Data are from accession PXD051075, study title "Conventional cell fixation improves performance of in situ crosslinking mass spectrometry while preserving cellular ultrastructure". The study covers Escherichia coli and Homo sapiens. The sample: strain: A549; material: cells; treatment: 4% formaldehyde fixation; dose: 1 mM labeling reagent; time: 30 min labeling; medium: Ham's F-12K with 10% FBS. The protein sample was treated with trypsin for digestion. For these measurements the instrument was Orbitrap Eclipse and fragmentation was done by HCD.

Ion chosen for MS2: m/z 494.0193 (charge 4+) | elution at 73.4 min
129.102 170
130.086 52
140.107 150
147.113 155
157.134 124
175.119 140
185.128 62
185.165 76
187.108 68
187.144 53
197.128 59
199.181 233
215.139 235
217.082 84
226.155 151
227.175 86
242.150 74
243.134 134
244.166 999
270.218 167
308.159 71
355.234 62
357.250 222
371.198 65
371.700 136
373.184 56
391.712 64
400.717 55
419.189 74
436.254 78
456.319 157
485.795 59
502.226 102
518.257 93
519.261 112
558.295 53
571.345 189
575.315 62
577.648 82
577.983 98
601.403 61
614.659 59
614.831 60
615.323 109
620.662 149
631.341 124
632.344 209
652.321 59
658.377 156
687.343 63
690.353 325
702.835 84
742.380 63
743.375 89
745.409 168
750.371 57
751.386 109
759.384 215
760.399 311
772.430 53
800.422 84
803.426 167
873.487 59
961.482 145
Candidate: IETRDGKLVSESSDVLPK
Match confidence: firm
Theoretical neutral mass: 1972.0477 Da
Precursor error: +0.2 ppm
Intensity explained: 49%
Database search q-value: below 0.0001
Protein's organism: Homo sapiens
Order taken from the database: T3-D5, G6-K7, L8-V9, S10-E11
Annotation: y1-H2O (129.102) | y1-NH3 (130.086) | y1 (147.113) | VS internal (187.108) | a2 (215.139) | SE internal (217.082) | y2-H2O (226.155) | b2 (243.134) | y2 (244.166) | b5^2+ (308.159) | y3 (357.250) | TRD internal (373.184) | b7-H2O^2+ (391.712) | b7^2+ (400.717) | y4 (456.319) | ETRD internal (502.226) | y5 (571.345) | y16^3+ (577.648) | y16^3+ iso1 (577.983) | b11^2+ (614.831) | y17^3+ (620.662) | y6 (658.377) | y7 (745.409) | b14-H2O^2+ (750.371) | a7 (772.430) | b7 (800.422) | y9 (961.482)
Further peaks fit a co-eluting peptide: LLQLVEDR [z=2] - y1 (175.119) | b2 (227.175) | b3 (355.234) | y3 (419.189) | y4 (518.257) | y5 (631.341)